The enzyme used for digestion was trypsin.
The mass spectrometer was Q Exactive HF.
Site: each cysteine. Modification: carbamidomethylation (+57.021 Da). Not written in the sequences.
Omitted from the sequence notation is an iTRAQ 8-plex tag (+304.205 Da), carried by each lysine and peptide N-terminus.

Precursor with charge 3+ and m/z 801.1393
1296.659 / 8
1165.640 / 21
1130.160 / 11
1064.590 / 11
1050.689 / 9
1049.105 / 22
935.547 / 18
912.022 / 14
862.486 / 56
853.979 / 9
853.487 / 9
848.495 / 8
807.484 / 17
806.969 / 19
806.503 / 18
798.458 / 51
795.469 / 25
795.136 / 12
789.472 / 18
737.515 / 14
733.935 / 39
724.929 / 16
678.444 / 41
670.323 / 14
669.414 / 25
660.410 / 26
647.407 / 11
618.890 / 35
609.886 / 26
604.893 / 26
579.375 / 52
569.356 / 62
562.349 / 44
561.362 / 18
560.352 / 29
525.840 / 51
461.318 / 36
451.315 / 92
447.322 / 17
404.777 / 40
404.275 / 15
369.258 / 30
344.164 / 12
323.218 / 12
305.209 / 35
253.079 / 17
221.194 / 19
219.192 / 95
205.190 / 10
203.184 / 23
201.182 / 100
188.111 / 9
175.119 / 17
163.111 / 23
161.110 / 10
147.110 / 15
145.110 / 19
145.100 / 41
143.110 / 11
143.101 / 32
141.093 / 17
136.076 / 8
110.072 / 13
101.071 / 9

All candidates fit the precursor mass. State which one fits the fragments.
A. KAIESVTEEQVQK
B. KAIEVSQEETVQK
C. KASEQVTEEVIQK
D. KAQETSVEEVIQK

Best fit: A
Count of matched b and y ions: 19 for A, 13 for B, 6 for C and 6 for D.

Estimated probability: 0.99
Matched peaks: 101.071 (immonium Q), 369.258 (b1(2+)), 404.777 (b2(2+)), 451.315 (y1), 461.318 (b3(2+)), 525.840 (b4(2+)), 560.352 (b5-H2O(2+)), 561.362 (y2-H2O), 562.349 (y2-NH3), 569.356 (b5(2+)), 579.375 (y2), 609.886 (b6-H2O(2+)), 618.890 (b6(2+)), 660.410 (b7-H2O(2+)), 669.414 (b7(2+)), 678.444 (y3), 724.929 (b8-H2O(2+)), 733.935 (b8(2+)), 737.515 (b1), 789.472 (y4-NH3), 795.136 (precursor-H2O(3+)), 795.469 (precursor-NH3(3+)), 798.458 (b9(2+)), 806.503 (y4), 853.487 (b10-H2O(2+)), 853.979 (b10-NH3(2+)), 862.486 (b10(2+)), 912.022 (b11(2+)), 935.547 (y5), 1064.590 (y6), 1165.640 (y7)